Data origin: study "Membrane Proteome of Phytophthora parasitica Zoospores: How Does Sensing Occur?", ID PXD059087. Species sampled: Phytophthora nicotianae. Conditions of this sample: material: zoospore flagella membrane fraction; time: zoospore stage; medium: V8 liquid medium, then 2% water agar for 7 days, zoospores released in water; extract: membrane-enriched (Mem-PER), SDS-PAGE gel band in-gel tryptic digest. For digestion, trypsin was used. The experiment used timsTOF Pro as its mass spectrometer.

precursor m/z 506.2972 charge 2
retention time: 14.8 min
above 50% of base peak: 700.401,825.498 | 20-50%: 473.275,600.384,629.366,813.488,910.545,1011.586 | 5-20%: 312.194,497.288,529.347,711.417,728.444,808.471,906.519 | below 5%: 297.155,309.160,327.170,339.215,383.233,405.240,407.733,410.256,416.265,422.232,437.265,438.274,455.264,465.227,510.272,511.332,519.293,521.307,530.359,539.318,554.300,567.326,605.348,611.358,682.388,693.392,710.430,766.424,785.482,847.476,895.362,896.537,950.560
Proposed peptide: TPLAGVPGTAK
Confidence: almost certain
Error: +3.8 ppm
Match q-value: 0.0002
Measured neutral mass: 1010.580 Da
Cleavage: one end was not made by the enzyme
Stretches of unproven order: G5-V6, P7-G8, T9-K11
Peak assignments: y(5) at 473.275, y(7) at 629.366, y(8) at 700.401, y(9) at 813.488, y(10) at 910.545, b(3) at 312.194, b(4) at 383.233, b(6) at 539.318, b(8) at 693.392, y(5)-H2O at 455.264, y(7)-H2O at 611.358, y(8)-H2O at 682.388, b(6)-H2O at 521.307, b(10)-H2O at 847.476, p-H2O^2 at 497.288, p at 1011.586, internal-PGTA at 327.170, internal-PLAGV at 438.274